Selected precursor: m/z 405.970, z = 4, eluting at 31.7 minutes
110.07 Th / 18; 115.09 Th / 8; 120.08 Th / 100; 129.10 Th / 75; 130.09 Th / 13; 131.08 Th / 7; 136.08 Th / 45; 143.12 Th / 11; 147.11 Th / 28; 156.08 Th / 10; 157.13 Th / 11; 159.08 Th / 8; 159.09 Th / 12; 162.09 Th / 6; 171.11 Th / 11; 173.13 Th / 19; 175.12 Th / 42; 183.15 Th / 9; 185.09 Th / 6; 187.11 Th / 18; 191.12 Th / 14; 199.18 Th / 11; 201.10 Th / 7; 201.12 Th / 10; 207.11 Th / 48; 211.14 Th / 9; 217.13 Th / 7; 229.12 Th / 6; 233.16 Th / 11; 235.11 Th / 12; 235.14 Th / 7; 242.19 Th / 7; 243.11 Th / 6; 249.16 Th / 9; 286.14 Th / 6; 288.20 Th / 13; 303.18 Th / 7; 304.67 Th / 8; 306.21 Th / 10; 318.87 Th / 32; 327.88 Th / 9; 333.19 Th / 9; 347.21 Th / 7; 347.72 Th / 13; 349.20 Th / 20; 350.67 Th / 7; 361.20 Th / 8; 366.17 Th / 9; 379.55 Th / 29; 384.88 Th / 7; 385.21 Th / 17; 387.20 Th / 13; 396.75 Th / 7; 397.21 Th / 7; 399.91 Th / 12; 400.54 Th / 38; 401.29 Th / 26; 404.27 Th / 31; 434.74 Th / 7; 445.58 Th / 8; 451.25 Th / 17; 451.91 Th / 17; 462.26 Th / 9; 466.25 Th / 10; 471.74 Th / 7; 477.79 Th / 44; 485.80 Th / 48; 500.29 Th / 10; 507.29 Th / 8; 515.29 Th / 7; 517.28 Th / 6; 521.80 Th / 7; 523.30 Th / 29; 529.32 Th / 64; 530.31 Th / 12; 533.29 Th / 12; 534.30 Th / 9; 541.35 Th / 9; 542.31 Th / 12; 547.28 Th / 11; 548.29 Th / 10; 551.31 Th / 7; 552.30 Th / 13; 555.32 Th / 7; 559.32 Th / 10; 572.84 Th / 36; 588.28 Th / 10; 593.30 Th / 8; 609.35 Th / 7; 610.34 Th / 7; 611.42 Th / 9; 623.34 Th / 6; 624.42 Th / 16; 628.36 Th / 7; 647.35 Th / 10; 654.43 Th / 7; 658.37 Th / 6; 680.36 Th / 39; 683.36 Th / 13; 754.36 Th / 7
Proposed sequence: SFNQSSYLIRHLR (confidence 99%)
Calculated monoisotopic mass: 1619.8532 Da | Order not fixed by the main ion series: S1-F2, N3-Q4, I9-H11
Fragment assignments:
imm H 110.07
imm F 120.08
imm Y 136.08
y1 175.12
a2 207.11
b2 235.11
y2 288.20
y5++ 347.72
y6++ 404.27
y7++ 485.80
y8++ 529.32
y9++ 572.84
y10-NH3++ 628.36

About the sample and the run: Conditions of this sample: run type: standard. Fragmented using HCD. Source: synthetic peptides.